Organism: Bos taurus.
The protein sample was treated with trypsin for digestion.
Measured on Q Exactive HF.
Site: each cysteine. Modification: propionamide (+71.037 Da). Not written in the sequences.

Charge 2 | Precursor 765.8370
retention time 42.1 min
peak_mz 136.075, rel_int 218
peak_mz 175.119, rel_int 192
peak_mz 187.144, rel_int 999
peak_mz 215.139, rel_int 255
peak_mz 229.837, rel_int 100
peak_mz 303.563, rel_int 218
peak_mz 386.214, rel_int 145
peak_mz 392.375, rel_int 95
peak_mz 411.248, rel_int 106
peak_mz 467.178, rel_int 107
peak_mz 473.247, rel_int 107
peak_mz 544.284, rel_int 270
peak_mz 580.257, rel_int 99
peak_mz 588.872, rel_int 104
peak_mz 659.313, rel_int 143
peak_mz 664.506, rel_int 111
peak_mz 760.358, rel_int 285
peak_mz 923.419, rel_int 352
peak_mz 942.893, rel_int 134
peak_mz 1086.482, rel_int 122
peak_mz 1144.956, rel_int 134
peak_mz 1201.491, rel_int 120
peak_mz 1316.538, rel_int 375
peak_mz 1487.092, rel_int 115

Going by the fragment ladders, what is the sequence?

The precursor ion (m/z 765.8370, charge 2+) has a neutral mass of 1529.659 Da.

Starting from water plus a proton (19.018), the y series reads from the C-terminus:
y1 175.119: +156.101 = R
y3 386.214: +211.095 = perhaps N + P (order unknown)
y4 473.247: +87.033 = S
y5 544.284: +71.037 = A
y6 659.313: +115.029 = D
y7 760.358: +101.045 = T
y8 923.419: +163.061 = Y
y9 1086.482: +163.063 = Y
y11 1316.538: +230.056 = perhaps D + D
The last y ion falls 214.13 short of MH+, which corresponds to perhaps L/I + T (order unknown)

That gives [gap 214.13][gap 230.056]YYTDAS[gap 211.095]R; these steps do not settle the rest.

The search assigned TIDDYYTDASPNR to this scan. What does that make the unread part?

The gap of 214.13 is TI, calculated 214.132.
The gap of 230.056 is DD, calculated 230.054.
The gap of 211.095 is PN, calculated 211.096.
The whole peptide comes to 1529.663 Da, against 1529.659 measured.

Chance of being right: 99%
Marked peaks: 136.075 = Imm-Y, 175.119 = y1, 187.144 = a2, 215.139 = b2, 386.214 = y3, 473.247 = y4, 544.284 = y5, 659.313 = y6, 760.358 = y7, 923.419 = y8, 1086.482 = y9, 1316.538 = y11